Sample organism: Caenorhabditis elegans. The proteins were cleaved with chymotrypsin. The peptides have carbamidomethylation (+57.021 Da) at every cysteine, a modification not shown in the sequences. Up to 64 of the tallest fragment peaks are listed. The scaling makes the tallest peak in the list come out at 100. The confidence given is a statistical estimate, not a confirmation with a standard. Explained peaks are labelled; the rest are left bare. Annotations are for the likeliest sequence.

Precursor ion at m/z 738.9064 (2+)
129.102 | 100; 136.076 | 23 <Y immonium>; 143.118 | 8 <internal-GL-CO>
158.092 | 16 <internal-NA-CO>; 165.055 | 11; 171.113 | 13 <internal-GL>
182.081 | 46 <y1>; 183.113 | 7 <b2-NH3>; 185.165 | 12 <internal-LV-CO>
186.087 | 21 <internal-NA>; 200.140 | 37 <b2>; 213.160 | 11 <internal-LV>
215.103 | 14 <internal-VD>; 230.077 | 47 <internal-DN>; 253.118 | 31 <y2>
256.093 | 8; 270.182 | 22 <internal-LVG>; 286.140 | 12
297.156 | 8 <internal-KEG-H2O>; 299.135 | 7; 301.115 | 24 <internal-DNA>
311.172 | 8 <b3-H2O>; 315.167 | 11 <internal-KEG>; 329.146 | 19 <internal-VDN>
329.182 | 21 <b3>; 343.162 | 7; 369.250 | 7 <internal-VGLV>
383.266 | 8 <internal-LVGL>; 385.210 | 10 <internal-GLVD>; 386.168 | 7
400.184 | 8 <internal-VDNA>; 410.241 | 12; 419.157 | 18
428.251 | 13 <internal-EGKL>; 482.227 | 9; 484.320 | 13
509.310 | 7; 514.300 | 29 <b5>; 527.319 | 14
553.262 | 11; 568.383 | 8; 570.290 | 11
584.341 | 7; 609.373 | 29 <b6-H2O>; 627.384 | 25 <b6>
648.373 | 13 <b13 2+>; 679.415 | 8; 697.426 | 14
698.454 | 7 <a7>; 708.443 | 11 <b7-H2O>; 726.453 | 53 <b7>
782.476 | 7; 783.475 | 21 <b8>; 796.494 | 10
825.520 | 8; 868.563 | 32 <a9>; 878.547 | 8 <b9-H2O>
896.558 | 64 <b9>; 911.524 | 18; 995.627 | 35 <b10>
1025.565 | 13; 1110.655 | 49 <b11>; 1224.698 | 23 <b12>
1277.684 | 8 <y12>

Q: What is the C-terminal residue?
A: Tyrosine, written Y.

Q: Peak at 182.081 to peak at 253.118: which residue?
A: The residue mass of alanine (A) is 71.037, which matches the gap of 71.037.

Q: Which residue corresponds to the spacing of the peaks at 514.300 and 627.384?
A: With a residue mass of 113.084, leucine or isoleucine (L/I) matches the gap of 113.084.

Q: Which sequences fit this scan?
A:
1) AKEGKLVGLVDNAY | 99%

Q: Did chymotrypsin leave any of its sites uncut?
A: 2; cleavage was missed after L6 and L9.

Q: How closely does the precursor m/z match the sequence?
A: A theoretical m/z of 738.9065 puts the error at -0.1 ppm.